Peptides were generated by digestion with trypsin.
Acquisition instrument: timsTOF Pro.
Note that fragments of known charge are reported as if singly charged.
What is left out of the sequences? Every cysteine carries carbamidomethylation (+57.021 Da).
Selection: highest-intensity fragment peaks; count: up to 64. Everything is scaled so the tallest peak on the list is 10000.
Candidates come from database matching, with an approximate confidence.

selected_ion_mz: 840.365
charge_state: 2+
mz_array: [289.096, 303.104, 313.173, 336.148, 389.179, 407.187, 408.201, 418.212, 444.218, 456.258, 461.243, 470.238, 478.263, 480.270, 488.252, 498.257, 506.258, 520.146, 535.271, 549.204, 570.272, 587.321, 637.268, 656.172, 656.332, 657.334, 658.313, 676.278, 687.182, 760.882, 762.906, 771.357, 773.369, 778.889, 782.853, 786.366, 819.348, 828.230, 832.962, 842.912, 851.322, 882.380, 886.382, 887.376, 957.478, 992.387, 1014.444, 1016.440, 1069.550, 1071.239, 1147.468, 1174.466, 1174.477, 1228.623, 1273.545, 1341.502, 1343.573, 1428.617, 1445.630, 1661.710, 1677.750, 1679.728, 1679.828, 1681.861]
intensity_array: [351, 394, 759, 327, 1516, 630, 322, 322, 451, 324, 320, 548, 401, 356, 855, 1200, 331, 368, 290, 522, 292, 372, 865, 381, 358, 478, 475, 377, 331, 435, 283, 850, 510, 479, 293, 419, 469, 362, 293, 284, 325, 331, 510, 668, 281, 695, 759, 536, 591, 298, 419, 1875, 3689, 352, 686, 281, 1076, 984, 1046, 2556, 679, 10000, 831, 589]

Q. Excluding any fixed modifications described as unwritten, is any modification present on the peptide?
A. No reportable modification.

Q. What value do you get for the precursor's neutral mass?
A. Evaluating 2 × (m/z − 1.00728) gives 1678.715 Da.

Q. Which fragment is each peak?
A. y(3) +WHR = 498.257; y(5) +GT = 656.332; y(6) +D = 771.357; y(7) +D = 886.382; y(8) +Q = 1014.444; y(9) +C = 1174.466; y(10) +V = 1273.545; y(10)++ = 637.268; y(12) +TA = 1445.630; b(4) = 407.187; b(5) +V = 506.258; y(12)-NH3 = 1428.617; b(4)-H2O = 389.179; b(5)-H2O = 488.252; prec = 1679.728

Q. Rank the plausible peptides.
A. SFTAVCQDDGTWHR
Confidence: 0.99

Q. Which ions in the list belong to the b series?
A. b4 and b5.

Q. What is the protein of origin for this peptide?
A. Complement C1r subcomponent (C1R, P00736), residues 353 to 366.

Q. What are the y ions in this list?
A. y3, y5, y6, y7, y8, y9, y10 and y12.

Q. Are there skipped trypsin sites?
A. No.